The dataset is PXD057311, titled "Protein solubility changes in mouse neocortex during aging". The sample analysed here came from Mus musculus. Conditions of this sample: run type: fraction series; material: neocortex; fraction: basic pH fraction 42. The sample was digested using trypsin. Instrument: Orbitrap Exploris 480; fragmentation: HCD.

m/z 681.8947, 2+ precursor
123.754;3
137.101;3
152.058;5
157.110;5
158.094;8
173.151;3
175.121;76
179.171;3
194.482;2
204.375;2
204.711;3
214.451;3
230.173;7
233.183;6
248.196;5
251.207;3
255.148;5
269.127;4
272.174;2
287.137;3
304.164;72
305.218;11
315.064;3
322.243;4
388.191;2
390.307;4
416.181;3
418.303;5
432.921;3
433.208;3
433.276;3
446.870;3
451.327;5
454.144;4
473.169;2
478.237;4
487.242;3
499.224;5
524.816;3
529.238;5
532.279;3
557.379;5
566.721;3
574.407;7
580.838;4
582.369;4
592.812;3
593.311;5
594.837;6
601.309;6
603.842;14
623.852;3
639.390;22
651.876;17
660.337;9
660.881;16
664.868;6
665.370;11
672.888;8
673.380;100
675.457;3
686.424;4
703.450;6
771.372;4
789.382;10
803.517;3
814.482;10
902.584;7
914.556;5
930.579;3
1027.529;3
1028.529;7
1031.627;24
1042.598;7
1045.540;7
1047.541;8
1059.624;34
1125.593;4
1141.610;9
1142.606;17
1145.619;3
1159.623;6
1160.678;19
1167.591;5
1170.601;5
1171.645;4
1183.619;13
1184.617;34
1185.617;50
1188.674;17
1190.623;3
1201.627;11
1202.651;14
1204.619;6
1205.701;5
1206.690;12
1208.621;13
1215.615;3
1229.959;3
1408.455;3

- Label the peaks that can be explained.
  y1-H2O+ at 157.110 | y1-NH3+ at 158.094 | y1+ at 175.121 | y2-NH3+ at 287.137 | y2+ at 304.164 | whole tag at 305.218 | a1+ at 390.307 | y3-NH3+ at 416.181 | b1+ at 418.303 | y3+ at 433.208 | y4+ at 532.279 | b2-NH3+ at 557.379 | b2+ at 574.407 | b7++ at 594.837 | y5+ at 660.337 | prec-H2O++ at 672.888 | prec-NH3++ at 673.380 | a3+ at 675.457 | b3-NH3+ at 686.424 | b3+ at 703.450 | y6-H2O+ at 771.372 | y6+ at 789.382 | b4-NH3+ at 814.482 | a5+ at 902.584 | b5+ at 930.579 | a6+ at 1031.627 | b6-NH3+ at 1042.598 | b6+ at 1059.624 | a7+ at 1160.678 | b7-NH3+ at 1171.645 | b7+ at 1188.674

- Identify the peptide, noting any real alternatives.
  [TMTpro]-LREQVEER - 99%

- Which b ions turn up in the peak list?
  b1, b2, b3, b5, b6 and b7.